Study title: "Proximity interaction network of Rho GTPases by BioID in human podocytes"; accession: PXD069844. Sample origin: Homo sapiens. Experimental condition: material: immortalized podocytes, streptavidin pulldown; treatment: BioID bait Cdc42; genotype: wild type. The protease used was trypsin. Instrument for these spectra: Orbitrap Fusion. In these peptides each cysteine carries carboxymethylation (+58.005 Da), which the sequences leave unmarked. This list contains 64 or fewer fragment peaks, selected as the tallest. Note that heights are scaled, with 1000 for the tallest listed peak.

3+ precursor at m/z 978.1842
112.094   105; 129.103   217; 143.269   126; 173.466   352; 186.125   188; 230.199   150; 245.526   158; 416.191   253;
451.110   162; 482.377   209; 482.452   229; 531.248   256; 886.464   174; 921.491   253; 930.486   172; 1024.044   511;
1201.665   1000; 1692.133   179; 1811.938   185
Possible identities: {"STENVNKLPELSSFGKPSSSVQGTGLIR": "tentative"}
Ion assignments:
186.125,int. GK
531.248,b5
886.464,b8
1024.044,y20²⁺
1201.665,y12
1811.938,b17-NH3